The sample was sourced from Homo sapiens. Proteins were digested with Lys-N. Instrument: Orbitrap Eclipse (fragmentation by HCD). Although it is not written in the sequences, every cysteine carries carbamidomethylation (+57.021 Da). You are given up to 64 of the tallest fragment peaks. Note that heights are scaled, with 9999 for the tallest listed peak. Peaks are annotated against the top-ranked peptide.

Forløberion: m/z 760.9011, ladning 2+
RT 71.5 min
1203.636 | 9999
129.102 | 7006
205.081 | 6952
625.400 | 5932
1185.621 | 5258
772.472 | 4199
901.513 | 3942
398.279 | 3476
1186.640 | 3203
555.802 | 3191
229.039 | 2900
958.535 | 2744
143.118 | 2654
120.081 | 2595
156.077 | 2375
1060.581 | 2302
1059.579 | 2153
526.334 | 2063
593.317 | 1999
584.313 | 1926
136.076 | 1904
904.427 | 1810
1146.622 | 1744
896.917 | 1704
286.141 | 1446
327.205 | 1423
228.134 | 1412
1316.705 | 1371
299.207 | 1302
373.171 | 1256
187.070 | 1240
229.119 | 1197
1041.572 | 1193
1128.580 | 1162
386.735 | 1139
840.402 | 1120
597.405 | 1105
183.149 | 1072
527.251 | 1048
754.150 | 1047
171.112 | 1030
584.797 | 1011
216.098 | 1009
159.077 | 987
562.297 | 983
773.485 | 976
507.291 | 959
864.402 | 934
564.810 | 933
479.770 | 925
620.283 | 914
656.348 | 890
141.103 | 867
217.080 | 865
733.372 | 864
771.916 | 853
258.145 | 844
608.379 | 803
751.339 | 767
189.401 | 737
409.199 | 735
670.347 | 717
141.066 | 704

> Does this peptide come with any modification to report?
No, nothing to report.

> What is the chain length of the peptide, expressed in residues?
Length: 15 residues.

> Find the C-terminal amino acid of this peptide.
Alanine, written A.

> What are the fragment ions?
205.081 -> y2, 620.283 -> y7, 299.207 -> b3, 398.279 -> b4, 526.334 -> b5, 625.400 -> b6, 772.472 -> b7, 386.735 -> b7(2+), 901.513 -> b8, 958.535 -> b9, 479.770 -> b9(2+), 1059.579 -> b10, 1146.622 -> b11, 1203.636 -> b12, 1316.705 -> b13, 187.070 -> y2-H2O, 608.379 -> b6-NH3, 1041.572 -> b10-H2O, 564.810 -> b11-H2O(2+), 1185.621 -> b12-H2O, 593.317 -> b12-H2O(2+), 597.405 -> a6, 141.066 -> int. GT-H2O, 143.118 -> int. AV-CO, 159.077 -> int. GT, 171.112 -> int. AV, 228.134 -> int. VQ, 229.119 -> int. ID, 258.145 -> int. SGI, 286.141 -> int. GID, 327.205 -> int. VVQ, 373.171 -> int. SGID, 120.081 -> imm F, 1060.581 -> b10 isotope

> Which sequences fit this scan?
KAVVQVFEGTSGIDA
Chance of being right: 99%

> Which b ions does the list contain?
b3, b4, b5, b6, b7, b8, b9, b10, b11, b12 and b13.

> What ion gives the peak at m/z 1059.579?
The annotation at m/z 1059.579 is b10, which stands for the first 10 residues (KAVVQVFEGT), charge 1+.

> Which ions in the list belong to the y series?
y2 and y7.